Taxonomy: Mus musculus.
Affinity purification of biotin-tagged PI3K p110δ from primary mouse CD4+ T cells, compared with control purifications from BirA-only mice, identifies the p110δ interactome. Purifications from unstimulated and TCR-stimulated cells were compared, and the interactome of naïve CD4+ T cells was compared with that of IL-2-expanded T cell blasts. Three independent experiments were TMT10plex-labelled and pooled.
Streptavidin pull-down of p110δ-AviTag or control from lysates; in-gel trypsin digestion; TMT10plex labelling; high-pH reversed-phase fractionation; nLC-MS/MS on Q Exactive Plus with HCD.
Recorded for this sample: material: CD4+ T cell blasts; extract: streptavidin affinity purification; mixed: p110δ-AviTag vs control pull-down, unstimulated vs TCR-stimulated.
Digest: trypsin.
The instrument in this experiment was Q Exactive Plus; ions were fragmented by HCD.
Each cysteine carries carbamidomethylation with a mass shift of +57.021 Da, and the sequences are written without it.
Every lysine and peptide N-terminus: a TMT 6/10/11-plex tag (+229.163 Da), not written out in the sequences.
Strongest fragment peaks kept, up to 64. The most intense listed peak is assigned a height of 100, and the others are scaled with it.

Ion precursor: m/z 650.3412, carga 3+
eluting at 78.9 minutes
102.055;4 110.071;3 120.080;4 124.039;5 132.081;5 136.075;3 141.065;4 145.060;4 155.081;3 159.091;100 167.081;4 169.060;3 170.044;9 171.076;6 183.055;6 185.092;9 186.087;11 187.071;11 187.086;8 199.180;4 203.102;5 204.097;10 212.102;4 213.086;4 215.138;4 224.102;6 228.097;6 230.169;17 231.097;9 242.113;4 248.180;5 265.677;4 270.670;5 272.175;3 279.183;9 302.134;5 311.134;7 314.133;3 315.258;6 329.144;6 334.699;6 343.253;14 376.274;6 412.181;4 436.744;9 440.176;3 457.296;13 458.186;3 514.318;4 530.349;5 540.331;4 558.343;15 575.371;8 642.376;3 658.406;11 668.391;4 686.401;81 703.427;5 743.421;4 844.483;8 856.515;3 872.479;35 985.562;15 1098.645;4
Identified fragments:
imm W 159.091
b4 686.401
b5 872.479
tag ion 230.169
b6 985.562
b3 558.343
b1 343.253
b2 457.296
y2-NH3 187.071
a4 658.406
y2-H2O 186.087
y2 204.097
int(TE) 231.097
int(TT-H2O) 185.092
a5 844.483
a1 315.258
a3 530.349
int(TEA) 302.134
int(TT) 203.102
int(LT) 215.138
b4-H2O 668.391
imm E 102.055
b3-H2O 540.331
b7 1098.645
int(TE-H2O) 213.086
int(SG) 145.060
Candidates:
1. INTQWLLTSGTTEANA | very strong
Elemental formula: C82[13C]4H138N21[15N]O29
Theoretical neutral mass: 1948.0105 Da
Precursor error: -4.5 ppm
Bonds covered: 8 of 15
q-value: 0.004
Protein's organism: Streptomyces avidinii
Peptide ends: one end was not made by the enzyme